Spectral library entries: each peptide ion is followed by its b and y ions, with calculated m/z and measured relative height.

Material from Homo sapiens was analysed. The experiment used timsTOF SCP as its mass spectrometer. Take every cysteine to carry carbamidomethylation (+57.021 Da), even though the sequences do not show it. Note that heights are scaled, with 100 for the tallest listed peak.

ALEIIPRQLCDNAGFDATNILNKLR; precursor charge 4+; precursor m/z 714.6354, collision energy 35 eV
[288.203, 62] "y2"
[314.171, 93] "b3"
[416.298, 74] "y3"
[427.255, 52] "b4"
[521.822, 77] "y9++"
[530.341, 60] "y4"
[579.336, 100] "y10++"
[643.425, 55] "y5"
[681.380, 94] "y12++"
[756.509, 51] "y6"
[831.434, 58] "y15++"
[870.552, 53] "y7"
[911.449, 52] "y16++"
[921.552, 12] "b8"
[971.600, 40] "y8"

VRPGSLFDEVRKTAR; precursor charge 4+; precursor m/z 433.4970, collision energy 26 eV
[256.177, 65] "b2"
[305.687, 61] "b6++"
[347.204, 57] "y3"
[365.738, 88] "y6++"
[410.251, 58] "b4"
[430.259, 49] "y7++"
[475.299, 100] "y4"
[487.773, 82] "y8++"
[497.283, 42] "b5"
[561.307, 77] "y9++"
[610.367, 13] "b6"
[617.849, 34] "y10++"
[859.511, 44] "y7"

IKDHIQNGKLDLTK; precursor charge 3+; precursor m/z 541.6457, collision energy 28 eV
[248.160, 23] "y2"
[304.182, 83] "b5++"
[357.213, 27] "b3"
[361.245, 51] "y3"
[387.740, 57] "y7++"
[425.233, 73] "b7++"
[494.272, 16] "b4"
[508.790, 67] "y9++"
[517.791, 70] "b9++"
[565.332, 53] "y10++"
[589.356, 15] "y5"
[607.356, 22] "b5"
[631.846, 18] "b11++"
[633.862, 29] "y11++"
[688.388, 44] "b12++"
[691.375, 100] "y12++"
[735.415, 48] "b6"
[755.423, 47] "y13++"
[849.458, 26] "b7"
[888.515, 31] "y8"
[906.479, 7] "b8"

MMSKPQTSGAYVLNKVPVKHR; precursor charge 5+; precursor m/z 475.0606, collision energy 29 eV
[270.174, 2] "y4++"
[288.138, 11] "b5++"
[312.178, 16] "y2"
[318.701, 18] "y5++"
[352.167, 11] "b6++"
[368.235, 22] "y6++"
[432.282, 17] "y7++"
[440.273, 13] "y3"
[446.207, 19] "b8++"
[474.717, 14] "b9++"
[489.304, 12] "y8++"
[539.341, 17] "y4"
[545.846, 19] "y9++"
[636.394, 100] "y5"
[703.327, 9] "b6"
[735.462, 23] "y6"
[804.374, 2] "b7"
[834.981, 17] "y15++"
[863.557, 9] "y7"
[891.406, 13] "b8"
[948.428, 6] "b9"
[977.600, 7] "y8"
[1019.465, 2] "b10"

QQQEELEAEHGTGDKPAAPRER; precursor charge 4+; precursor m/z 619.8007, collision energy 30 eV
[257.124, 22] "b2"
[304.162, 20] "y2"
[385.183, 30] "b3"
[398.725, 30] "y7++"
[462.772, 100] "y8++"
[548.797, 27] "y10++"
[557.315, 9] "y4"
[599.320, 40] "y11++"
[611.770, 25] "b10++"
[627.831, 68] "y12++"
[628.353, 29] "y5"
[640.281, 16] "b11++"
[643.268, 4] "b5"
[690.805, 20] "b12++"
[696.361, 23] "y13++"
[699.390, 12] "y6"
[756.352, 26] "b6"
[760.882, 33] "y14++"
[796.400, 22] "y15++"
[796.442, 27] "y7"
[860.922, 25] "y16++"
[924.537, 22] "y8"
[1087.017, 4] "b20++"

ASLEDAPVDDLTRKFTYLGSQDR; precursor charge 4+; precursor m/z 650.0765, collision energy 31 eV
[272.160, 90] "b3"
[338.175, 96] "y6++"
[401.203, 100] "b4"
[418.204, 55] "y3"
[505.237, 57] "y4"
[516.230, 72] "b5"
[562.258, 87] "y5"
[675.342, 37] "y6"
[685.862, 80] "y11++"
[736.386, 61] "y12++"
[838.405, 34] "y7"
[850.442, 83] "y14++"
[907.955, 46] "y15++"
[939.453, 49] "y8"
[957.489, 12] "y16++"
[1006.016, 73] "y17++"

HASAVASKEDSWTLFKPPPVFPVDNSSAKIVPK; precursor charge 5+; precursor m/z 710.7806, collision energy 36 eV
[209.103, 44] "b2"
[244.166, 64] "y2"
[296.135, 10] "b3"
[343.234, 33] "y3"
[367.172, 100] "b4"
[441.227, 24] "b9++"
[456.318, 39] "y4"
[466.241, 71] "b5"
[472.282, 59] "y9++"
[529.796, 91] "y10++"
[537.278, 48] "b6"
[542.257, 26] "b11++"
[584.413, 47] "y5"
[624.310, 45] "b7"
[627.856, 44] "y12++"
[635.297, 52] "b12++"
[685.820, 56] "b13++"
[701.390, 95] "y13++"
[742.362, 40] "b14++"
[742.482, 97] "y7"
[752.405, 48] "b8"
[815.897, 69] "b15++"
[829.514, 21] "y8"
[847.977, 79] "y16++"
[881.448, 12] "b9"
[896.504, 9] "y17++"
[943.557, 20] "y9"
[996.474, 26] "b10"
[1269.586, 10] "b12"